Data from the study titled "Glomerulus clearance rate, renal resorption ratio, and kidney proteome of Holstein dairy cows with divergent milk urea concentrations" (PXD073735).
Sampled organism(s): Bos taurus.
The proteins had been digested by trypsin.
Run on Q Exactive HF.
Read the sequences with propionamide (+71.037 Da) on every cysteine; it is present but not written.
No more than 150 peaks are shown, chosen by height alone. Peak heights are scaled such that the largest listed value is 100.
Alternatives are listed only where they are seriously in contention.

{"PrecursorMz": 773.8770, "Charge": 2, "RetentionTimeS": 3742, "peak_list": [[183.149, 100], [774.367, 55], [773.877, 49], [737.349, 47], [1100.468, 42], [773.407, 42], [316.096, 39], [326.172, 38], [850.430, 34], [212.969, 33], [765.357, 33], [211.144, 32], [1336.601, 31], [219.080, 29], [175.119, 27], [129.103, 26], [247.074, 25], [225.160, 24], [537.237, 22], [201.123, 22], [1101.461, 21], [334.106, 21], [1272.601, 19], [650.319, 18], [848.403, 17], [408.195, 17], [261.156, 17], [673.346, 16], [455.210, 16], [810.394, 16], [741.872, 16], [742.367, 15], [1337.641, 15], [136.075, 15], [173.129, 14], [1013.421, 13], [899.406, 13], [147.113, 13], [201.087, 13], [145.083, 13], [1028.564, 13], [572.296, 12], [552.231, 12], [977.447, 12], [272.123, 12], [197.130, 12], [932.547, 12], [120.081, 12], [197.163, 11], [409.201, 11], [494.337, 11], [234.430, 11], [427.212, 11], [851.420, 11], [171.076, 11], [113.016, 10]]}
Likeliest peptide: PIDENQLSLEM(+15.99)NK (0.99)
Elemental formula: C64H107N17O25S | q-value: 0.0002 | Neutral mass: 1545.739 Da | Residues whose order the peaks leave open: P1-I2, N5-Q6
Fragment matches: 129.103 -> y1-H2O+, 147.113 -> y1+, 173.129 -> internal LS-CO, 183.149 -> a2+, 201.123 -> internal LS, 211.144 -> b2+, 261.156 -> y2+, 326.172 -> b3+, 408.195 -> y3+, 455.210 -> b4+, 537.237 -> y4+, 552.231 -> b5-NH3+, 650.319 -> y5+, 673.346 -> y6-CH4SO+, 737.349 -> y6+, 741.872 -> precursor-CH4SO++, 742.367 -> precursor-CH4SO++ isotope, 765.357 -> precursor-NH3++, 773.877 -> precursor++, 810.394 -> b7+, 850.430 -> y7+, 1272.601 -> y11-CH4SO+, 1336.601 -> y11+